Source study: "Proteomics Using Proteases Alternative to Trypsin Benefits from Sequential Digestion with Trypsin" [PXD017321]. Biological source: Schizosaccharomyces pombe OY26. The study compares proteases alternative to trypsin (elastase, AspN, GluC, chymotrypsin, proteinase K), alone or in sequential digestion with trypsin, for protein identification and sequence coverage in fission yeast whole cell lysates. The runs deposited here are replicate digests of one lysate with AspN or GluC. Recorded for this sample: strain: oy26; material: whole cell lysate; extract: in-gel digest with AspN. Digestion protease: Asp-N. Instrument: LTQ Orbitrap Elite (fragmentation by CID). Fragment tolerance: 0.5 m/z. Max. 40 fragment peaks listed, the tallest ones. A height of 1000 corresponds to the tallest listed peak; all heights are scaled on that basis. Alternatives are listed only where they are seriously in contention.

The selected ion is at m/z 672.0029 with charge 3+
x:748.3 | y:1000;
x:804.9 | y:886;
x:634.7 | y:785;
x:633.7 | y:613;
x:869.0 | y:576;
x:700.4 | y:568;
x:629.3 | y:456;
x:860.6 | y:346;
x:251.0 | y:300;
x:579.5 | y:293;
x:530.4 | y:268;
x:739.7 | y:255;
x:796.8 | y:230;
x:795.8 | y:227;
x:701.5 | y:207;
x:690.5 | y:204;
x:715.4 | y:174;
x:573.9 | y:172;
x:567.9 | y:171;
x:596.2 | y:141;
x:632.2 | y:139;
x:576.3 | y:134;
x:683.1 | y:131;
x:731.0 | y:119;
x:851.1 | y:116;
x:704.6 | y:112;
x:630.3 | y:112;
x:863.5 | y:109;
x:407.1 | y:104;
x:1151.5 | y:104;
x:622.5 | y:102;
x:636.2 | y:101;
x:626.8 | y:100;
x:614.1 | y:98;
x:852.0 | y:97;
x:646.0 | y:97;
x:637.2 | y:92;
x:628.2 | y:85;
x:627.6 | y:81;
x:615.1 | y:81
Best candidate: DYQISRC(cam)NNYAVKRNL
Probability: 0.99
Runners-up: -
Modified residues: carbamidomethylation on C7 | Elemental formula: C85H136N28O27S | Precursor error: +0.9 ppm | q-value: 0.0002 | Species: Schizosaccharomyces pombe | Stretches of unproven order: C7-N9, K13-L16
Peak annotations:
- 251.0: a2+
- 407.1: b3+
- 530.4: y4+
- 576.3: b9++
- 579.5: y14+++
- 626.8: y10++
- 629.3: y5+
- 630.3: y5+ isotope
- 633.7: y15+++
- 700.4: y6+
- 701.5: y6+ isotope
- 704.6: y11++
- 748.3: y12++
- 804.9: y13++
- 863.5: y7+
- 869.0: y14++
- 1151.5: b9+